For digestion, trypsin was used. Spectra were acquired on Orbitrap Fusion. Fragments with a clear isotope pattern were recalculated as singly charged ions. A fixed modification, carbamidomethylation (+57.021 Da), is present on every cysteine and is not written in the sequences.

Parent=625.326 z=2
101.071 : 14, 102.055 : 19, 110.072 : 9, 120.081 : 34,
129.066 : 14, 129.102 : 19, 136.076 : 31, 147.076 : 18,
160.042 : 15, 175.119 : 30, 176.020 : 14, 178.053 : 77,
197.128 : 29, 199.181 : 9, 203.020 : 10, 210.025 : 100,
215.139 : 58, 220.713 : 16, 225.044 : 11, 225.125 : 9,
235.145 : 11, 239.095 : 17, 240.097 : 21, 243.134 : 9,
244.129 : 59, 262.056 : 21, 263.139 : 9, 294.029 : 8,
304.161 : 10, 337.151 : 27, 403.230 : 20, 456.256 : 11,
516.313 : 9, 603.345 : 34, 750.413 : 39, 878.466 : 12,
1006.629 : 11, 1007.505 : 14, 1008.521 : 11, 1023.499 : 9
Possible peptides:
1. EIEQFSIVER | very strong
Modified residues: none | Molecular formula: C55H88N14O19 | Calculated monoisotopic mass: 1248.6350 Da | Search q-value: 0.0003 | Measured neutral mass: 1248.637 Da | Residues the ladder does not order: E1-I2
Fragment ions: 175.12 [y1], 304.16 [y2], 403.23 [y3], 516.31 [y4], 603.35 [y5], 750.41 [y6], 878.47 [y7], 1007.51 [y8], 243.13 [b2], 225.13 [b2-H2O], 102.06 [a1], 215.14 [a2], 101.07 [Q immonium], 120.08 [F immonium]